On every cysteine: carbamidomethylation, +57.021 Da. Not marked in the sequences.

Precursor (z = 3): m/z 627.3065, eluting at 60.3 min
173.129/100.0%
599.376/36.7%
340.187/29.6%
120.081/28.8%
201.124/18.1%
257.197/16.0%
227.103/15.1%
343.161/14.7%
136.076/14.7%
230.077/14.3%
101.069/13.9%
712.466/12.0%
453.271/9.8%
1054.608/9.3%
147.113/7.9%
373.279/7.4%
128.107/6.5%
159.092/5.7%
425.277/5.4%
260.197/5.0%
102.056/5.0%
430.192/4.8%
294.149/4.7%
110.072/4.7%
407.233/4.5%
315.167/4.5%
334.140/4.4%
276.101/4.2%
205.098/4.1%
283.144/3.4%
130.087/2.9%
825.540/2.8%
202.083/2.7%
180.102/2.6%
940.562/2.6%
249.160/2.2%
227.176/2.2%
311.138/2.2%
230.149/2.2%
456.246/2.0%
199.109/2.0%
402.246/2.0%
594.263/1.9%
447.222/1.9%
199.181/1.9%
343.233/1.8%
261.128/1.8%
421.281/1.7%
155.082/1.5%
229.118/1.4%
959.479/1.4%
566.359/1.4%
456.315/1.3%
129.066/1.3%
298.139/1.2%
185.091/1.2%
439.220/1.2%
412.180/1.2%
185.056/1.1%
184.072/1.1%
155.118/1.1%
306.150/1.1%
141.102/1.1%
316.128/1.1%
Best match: FGEIM(+15.99)QQAEFYILM(+15.99)K 0.99
Modified residues: oxidation on M5 and oxidation on M14; Elemental formula: C86H130N18O25S2; Monoisotopic mass: 1878.8896 Da; Error: +4.3 ppm; Explained intensity: 19%; Bond coverage: 8 of 14; Stretches of unproven order: F1-G2, Q6-A8, E9-I12
Ions assigned:
m/z 102.06: imm(E)
m/z 120.08: imm(F)
m/z 130.09: y1-NH3
m/z 136.08: imm(Y)
m/z 147.11: y1
m/z 205.10: b2
m/z 230.15: y2-CH4SO
m/z 294.15: y2
m/z 306.15: a3
m/z 316.13: b3-H2O
m/z 334.14: b3
m/z 343.23: y3-CH4SO
m/z 407.23: y3
m/z 447.22: b4
m/z 456.32: y4-CH4SO
m/z 594.26: b5
m/z 959.48: y7
Apparently also in the isolation window: TVNDILPELLK, 2+, precursor 627.87. Ions: b2 201.12, y2 260.20, b3 315.17, y3 373.28, b4 430.19, y5 599.38, y6 712.47, y7 825.54, y9 1054.61

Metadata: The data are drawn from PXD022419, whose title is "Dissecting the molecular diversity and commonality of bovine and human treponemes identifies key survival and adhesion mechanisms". The proteins had been digested by trypsin. MS used: Q Exactive.